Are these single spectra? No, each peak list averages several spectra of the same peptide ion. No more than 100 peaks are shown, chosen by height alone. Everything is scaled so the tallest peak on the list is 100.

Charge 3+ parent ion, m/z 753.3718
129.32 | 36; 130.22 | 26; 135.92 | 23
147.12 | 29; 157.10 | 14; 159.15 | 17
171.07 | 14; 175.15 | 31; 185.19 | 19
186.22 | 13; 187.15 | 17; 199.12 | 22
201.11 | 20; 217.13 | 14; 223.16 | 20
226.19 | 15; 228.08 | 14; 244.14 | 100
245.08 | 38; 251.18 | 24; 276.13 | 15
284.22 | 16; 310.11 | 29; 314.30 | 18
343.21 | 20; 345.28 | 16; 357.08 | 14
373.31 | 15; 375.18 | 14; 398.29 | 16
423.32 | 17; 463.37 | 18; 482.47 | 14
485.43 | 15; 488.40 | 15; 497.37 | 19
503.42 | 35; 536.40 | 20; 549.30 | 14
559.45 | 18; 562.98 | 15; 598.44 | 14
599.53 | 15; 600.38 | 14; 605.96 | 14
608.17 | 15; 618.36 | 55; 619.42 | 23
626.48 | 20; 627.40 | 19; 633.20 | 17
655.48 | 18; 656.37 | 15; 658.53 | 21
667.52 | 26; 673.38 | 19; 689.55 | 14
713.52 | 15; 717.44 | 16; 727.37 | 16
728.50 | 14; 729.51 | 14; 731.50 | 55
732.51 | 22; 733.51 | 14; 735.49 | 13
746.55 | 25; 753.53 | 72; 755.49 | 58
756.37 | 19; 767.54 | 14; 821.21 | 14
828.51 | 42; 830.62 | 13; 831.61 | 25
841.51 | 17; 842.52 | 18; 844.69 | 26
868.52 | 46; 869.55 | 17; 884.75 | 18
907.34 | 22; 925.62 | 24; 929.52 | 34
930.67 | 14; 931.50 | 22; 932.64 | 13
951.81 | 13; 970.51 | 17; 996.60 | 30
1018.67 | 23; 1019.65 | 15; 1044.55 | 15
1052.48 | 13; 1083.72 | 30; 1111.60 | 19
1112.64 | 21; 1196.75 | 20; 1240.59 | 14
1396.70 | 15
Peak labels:
- 147.12: y1 +K
- 244.14: y2 +P
- 343.21: y3 +V
- 503.42: y4 +C[Carbamidomethyl]
- 618.36: y5 +N[Deamidated]
- 731.50: y6 +L
- 844.69: y7 +L
- 931.50: y8 +S
- 1018.67: y9 +S
- 667.52: y12^2+ +ADE
- 251.18: b2 +HI
- 398.29: b3 +F
- 497.37: b4 +V
- 626.48: b5 +E
- 755.49: b6 +E
- 868.52: b7 +L
- 925.62: b8 +G
- 463.37: b8^2+
- 996.60: b9 +A
- 1111.60: b10 +D
- 1240.59: b11 +E
- 821.21: b15^2+
- 129.32: y1-H2O
- 223.16: a2
- 619.42: y5 isotope
- 732.51: y6 isotope
- 756.37: b6 isotope
- 869.55: b7 isotope
- 932.64: y8 isotope
- 1019.65: y9 isotope
Possible sequences:
  HIFVEELGADESSLLN[Deamidated]C[Carbamidomethyl]VPK: 99%
Modified residues: deamidation on N16 and carbamidomethylation on C17; Formula: C99H156N24O34S; Theoretical neutral mass: 2257.0936 Da; Explained intensity: 39%; Order not shown by the fragments: H1-I2

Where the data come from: Sample: Zea mays. Acquired with HCD fragmentation. Fragment m/z values are accurate only to about 0.5.